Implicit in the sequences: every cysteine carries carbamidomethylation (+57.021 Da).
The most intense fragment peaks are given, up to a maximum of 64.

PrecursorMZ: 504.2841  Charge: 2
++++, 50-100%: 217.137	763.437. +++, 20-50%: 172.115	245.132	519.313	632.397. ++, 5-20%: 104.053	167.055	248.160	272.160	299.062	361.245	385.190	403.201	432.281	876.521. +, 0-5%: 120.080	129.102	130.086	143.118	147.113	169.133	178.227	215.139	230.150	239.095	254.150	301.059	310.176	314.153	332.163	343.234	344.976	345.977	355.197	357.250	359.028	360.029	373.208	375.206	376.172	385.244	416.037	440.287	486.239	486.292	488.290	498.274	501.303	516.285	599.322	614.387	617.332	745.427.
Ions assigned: 147.113 (y1) | 248.160 (y2) | 361.245 (y3) | 432.281 (y4) | 519.313 (y5) | 632.397 (y6) | 763.437 (y7) | 876.521 (y8) | 245.132 (b2) | 376.172 (b3) | 129.102 (y1-H2O) | 130.086 (y1-NH3) | 230.150 (y2-H2O) | 343.234 (y3-H2O) | 501.303 (y5-H2O) | 614.387 (y6-H2O) | 745.427 (y7-H2O) | 217.137 (a2) | 215.139 (internal LT) | 254.150 (internal LSA-H2O) | 272.160 (internal LSA) | 314.153 (internal MLS-H2O) | 332.163 (internal MLS) | 373.208 (internal SALT) | 385.244 (internal LSAL) | 403.201 (internal MLSA) | 104.053 (imm M)
Best candidate: MLMLSALTK, probability 99%
Modifications: none; Molecular formula: C44H82N10O12S2; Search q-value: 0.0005; Source protein: Uncharacterized protein (CGI_10007243, K1QDT3); Position in protein: 84-92; Stretches of unproven order: none

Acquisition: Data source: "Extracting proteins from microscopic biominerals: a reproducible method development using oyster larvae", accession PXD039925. The analysed material came from Magallana hongkongensis. Recorded for this sample: material: larval shell; time: larva. enzyme=trypsin. How were the spectra acquired? On Orbitrap Fusion Lumos, using HCD.